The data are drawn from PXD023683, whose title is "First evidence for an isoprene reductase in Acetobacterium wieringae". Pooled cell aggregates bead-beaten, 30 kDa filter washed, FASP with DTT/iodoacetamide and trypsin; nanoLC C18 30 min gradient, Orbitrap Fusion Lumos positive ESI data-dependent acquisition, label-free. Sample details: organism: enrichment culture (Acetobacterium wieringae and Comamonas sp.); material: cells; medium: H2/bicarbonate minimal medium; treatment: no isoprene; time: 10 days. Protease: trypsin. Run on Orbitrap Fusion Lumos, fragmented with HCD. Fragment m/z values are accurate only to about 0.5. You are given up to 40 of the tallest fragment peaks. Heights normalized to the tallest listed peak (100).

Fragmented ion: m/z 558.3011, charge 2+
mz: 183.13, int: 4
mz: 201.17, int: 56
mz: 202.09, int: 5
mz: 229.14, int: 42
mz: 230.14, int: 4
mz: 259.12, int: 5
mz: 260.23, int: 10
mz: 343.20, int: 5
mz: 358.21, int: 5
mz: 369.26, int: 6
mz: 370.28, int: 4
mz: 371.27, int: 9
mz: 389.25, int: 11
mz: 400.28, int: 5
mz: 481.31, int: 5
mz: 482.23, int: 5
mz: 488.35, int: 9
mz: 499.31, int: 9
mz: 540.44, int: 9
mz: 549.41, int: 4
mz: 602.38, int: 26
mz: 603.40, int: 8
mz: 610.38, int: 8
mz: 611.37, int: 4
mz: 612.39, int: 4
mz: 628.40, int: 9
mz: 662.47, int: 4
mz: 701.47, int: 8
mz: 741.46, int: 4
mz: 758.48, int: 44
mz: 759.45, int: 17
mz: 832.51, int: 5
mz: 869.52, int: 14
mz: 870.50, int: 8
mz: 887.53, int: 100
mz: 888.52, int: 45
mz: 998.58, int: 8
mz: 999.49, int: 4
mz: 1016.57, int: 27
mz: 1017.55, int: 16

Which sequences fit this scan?
VEEGVNVEIK
Confidence: high
Alternative assignments: none

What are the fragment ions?
y8+ (887.53), a2+ (201.17), y8+ M+1 (888.52), y7+ (758.48), b2+ (229.14), y9+ (1016.57), y5+ (602.38), y7+ M+1 (759.45), y9+ M+1 (1017.55), y8-H2O+ (869.52), y3+ (389.25), y2+ (260.23), b6+ (628.40), y3-H2O+ (371.27), y4+ (488.35), y9-H2O+ (998.58), y5+ M+1 (603.40), y6+ (701.47), b6-H2O+ (610.38), b3+ (358.21), y7-NH3+ (741.46), p-H2O++ (549.41)

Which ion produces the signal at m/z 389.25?
m/z 389.25 = y3+; the last 3 residues (EIK), charge 1+.

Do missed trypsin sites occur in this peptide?
No, none.

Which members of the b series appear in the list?
b2, b3 and b6.

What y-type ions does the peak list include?
y2, y3, y4, y5, y6, y7, y8 and y9.